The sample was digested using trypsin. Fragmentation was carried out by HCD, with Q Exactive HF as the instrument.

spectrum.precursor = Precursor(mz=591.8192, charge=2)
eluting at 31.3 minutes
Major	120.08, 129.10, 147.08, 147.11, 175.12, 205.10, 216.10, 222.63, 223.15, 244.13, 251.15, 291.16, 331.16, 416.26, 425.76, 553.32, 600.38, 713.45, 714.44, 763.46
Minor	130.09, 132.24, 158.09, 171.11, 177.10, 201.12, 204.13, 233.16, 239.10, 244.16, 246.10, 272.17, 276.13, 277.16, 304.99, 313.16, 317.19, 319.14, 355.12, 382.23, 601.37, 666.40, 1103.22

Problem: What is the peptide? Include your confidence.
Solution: FGNTPLHVAAR 0.99

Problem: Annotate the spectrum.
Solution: 120.08 = imm F; 763.46 = y7; 175.12 = y1; 553.32 = y5; 416.26 = y4; 205.10 = b2; 277.16 = y5^2+; 317.19 = y3; 158.09 = y1-NH3; 382.23 = y7^2+; 666.40 = y6; 177.10 = a2; 319.14 = b3

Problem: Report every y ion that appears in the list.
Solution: y1, y3, y4, y5, y6 and y7.

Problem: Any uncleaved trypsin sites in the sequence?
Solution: No.

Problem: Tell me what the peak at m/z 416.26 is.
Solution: At m/z 416.26 the ion is y4, which denotes the last 4 residues (VAAR), charge 1+.

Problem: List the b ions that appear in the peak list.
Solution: b2 and b3.